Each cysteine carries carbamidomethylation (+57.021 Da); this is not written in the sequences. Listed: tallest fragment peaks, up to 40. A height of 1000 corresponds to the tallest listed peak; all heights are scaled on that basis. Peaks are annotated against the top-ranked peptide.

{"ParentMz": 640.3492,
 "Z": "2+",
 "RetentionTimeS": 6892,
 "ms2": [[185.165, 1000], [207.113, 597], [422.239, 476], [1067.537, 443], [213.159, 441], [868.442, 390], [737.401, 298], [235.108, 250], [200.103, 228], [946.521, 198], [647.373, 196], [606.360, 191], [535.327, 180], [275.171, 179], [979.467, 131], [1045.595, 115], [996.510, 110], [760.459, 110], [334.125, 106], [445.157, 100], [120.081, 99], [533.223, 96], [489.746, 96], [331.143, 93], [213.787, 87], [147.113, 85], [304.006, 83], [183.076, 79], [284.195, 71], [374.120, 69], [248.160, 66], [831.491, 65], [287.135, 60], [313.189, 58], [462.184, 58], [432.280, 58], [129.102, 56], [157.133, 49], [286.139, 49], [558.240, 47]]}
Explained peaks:
ion	m/z
y1 +K	147.113
y3 +GA	275.171
y4 +F	422.239
y5 +I	535.327
y6 +A	606.360
y7 +M	737.401
y8 +M	868.442
y10 +AQ	1067.537
b2 +VI	213.159
b3 +A	284.195
y1-H2O	129.102
y9-NH3	979.467
a2	185.165
internal-AQ	200.103
internal-IAQ	313.189
internal-AQM	331.143
internal-MMA	334.125
internal-AQMM	462.184
imm(F)	120.081
Assignment: VIAQMMAIFGAK
Estimated probability: 0.99
Modifications: none
Molecular formula: C58H98N14O14S2
Calculated mass: 1278.6828 Da
Error: +0.8 ppm
Matched intensity: 64%
Backbone bonds with an ion: 9 of 11
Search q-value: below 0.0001
Observed mass: 1278.684 Da
Order not shown by the fragments: V1-I2, G10-A11

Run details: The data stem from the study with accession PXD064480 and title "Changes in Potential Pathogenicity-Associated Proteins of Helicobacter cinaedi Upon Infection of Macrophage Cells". Species sampled: Helicobacter cinaedi CCUG 18818 = ATCC BAA-847. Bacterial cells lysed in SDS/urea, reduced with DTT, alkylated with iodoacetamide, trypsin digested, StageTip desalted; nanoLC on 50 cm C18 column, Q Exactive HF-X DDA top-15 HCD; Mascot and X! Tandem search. Conditions of this sample: strain: ATCC BAA-847. Digestion protease: trypsin.